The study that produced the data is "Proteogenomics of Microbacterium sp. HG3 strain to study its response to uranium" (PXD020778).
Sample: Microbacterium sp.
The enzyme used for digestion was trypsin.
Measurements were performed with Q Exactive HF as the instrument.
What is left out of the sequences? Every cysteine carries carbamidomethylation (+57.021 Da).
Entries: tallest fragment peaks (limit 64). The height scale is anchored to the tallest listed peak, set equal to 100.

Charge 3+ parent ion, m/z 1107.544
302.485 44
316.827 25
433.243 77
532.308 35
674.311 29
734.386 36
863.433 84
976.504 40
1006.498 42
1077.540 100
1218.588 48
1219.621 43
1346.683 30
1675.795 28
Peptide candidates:
1. AGFKPDVQYAPASNTVAEQQNQIQ[Deamidated]AMVTGGAK (0.90)
Mods: deamidation on Q24; Molecular formula: C143H226N40O49S; Theoretical neutral mass: 3319.6143 Da; Intensity explained: 72%; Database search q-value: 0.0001; Order not shown by the fragments: A1-Y9, P11-Q19, Q20-Q22, A25-M26, T28-K32
Peaks accounted for:
302.485 44 ?
316.827 25 ?
433.243 77 y5
532.308 35 y6
674.311 29 internal PDVQYA
734.386 36 y8
863.433 84 y9
976.504 40 y10
1006.498 42 b9
1077.540 100 b10
1218.588 48 ?
1219.621 43 ?
1346.683 30 y13
1675.795 28 ?